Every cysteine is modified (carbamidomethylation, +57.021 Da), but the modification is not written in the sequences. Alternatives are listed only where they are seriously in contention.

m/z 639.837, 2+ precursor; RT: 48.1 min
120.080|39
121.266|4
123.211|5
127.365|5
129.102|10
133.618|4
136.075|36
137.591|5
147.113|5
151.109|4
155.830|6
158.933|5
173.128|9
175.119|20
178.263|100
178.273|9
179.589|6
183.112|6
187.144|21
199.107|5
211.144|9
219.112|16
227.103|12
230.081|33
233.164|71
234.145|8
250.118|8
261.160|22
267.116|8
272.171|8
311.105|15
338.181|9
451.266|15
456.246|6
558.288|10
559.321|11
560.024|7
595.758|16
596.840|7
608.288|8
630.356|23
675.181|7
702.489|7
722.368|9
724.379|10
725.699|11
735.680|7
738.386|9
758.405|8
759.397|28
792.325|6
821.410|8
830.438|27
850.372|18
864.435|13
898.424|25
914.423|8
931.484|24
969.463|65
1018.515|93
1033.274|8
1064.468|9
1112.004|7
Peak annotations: y1 +R 175.119; y5 559.321; y6 +A 630.356; y7 +E 759.397; y8 +A 830.438; y9 +T 931.484; y10 +S 1018.515; b2 +FL 261.160; a2 233.164; imm(F) 120.080
Proposed peptide: FLSTAEAAALER
ID confidence: firm
Close rivals: nothing close
Modifications: none; Formula: C56H91N15O19; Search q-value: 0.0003; Protein match: YjeF N-terminal domain-containing protein 3 (YJEFN3, A0A2I3MDI3)

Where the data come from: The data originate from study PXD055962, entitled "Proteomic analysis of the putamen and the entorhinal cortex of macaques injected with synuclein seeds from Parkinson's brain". Sample conditions: organism: Papio (baboon). Digestion was done with trypsin. Peptides were fragmented with HCD and the spectra were recorded on Orbitrap Fusion Lumos.